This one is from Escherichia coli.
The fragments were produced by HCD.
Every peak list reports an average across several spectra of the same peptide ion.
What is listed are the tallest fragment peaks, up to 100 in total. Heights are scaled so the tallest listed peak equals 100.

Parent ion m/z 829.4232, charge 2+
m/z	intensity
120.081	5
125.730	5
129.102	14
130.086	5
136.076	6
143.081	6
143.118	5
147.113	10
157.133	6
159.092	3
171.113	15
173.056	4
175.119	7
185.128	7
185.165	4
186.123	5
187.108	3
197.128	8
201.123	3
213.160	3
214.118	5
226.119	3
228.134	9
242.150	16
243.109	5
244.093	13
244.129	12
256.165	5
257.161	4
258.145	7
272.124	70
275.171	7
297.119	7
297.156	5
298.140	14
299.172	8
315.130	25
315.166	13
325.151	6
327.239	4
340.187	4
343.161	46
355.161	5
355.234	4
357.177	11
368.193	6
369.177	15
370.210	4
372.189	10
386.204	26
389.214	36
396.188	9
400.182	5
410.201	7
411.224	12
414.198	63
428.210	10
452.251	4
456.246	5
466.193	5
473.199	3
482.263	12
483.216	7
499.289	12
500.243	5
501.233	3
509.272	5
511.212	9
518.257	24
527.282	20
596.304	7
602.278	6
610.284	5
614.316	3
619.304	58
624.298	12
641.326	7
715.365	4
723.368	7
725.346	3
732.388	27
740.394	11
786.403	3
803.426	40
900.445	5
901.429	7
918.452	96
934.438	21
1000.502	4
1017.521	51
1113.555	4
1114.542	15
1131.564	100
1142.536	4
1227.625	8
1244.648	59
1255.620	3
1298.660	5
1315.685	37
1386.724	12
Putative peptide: GDVAALNVDALTENQK - almost certain, 99%
Calculated mass: 1656.8319 Da; Backbone bonds with an ion: 14 of 15; Protein: Leucine--tRNA ligase (leuS, P07813); Protein positions: 684-699; Taxon: Escherichia coli; Residues the ladder does not order: G1-D2
Assignments: 129.102 [y1-18]; 130.086 [y1-17]; 143.081 [int(AA)]; 143.118 [int(VA-28)]; 147.113 [y1]; 157.133 [int(AL-28)]; 171.113 [int(VA)]; 173.056 [b2]; 185.128 [int(AL)]; 186.123 [int(NV-28)]; 214.118 [int(NV)]; 228.134 [int(LN)]; 242.150 [int(VAA)]; 243.109 [int(NQ)]; 244.093 [int(EN)]; 244.129 [a3]; 256.165 [int(AAL)]; 257.161 [y2-18]; 258.145 [y2-17]; 272.124 [b3]; 275.171 [y2]; 299.172 [int(ALN)]; 315.166 [a4]; 325.151 [b4-18]; 343.161 [b4]; 355.234 [int(VAAL)]; 357.177 [int(DVAA)]; 370.210 [int(AALN)]; 372.189 [y3-17]; 386.204 [a5]; 389.214 [y3]; 396.188 [b5-18]; 400.182 [int(NVDA)]; 414.198 [b5]; 473.199 [int(TENQ)]; 499.289 [a6]; 500.243 [y4-18]; 501.233 [y4-17]; 518.257 [y4]; 527.282 [b6]; 602.278 [y5-17]; 614.316 [y11-17^2+]; 619.304 [y5]; 624.298 [b7-17]; 641.326 [b7]; 715.365 [y6-17]; 723.368 [b8-17]; 732.388 [y6]; 740.394 [b8]; 786.403 [y7-17]; 803.426 [y7]; 900.445 [y8-18]; 901.429 [y8-17]; 918.452 [y8]; 1000.502 [y9-17]; 1017.521 [y9]; 1113.555 [y10-18]; 1114.542 [y10-17]; 1131.564 [y10]; 1227.625 [y11-17]; 1244.648 [y11]; 1298.660 [y12-17]; 1315.685 [y12]; 1386.724 [y13]